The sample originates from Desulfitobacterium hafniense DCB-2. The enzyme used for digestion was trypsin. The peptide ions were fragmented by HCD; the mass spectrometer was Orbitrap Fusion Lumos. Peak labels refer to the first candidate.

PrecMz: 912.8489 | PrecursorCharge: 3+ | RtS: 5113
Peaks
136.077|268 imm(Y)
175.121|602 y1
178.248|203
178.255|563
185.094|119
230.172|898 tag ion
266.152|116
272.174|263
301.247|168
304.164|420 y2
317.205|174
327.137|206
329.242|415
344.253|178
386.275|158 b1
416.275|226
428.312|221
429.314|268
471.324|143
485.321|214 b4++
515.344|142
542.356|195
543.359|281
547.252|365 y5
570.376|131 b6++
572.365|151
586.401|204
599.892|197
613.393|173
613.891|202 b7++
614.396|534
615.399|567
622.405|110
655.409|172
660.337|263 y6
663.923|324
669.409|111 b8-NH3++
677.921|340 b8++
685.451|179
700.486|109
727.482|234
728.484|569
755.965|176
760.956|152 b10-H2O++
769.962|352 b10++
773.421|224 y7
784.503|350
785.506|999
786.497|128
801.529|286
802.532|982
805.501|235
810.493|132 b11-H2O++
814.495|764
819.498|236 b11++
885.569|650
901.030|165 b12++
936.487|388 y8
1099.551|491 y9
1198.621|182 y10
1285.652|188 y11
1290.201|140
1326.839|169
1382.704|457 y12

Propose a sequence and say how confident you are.
[TMT6plex]-RK[TMT6plex]PELGSQPSVYYLIGGEER (prob. 0.99)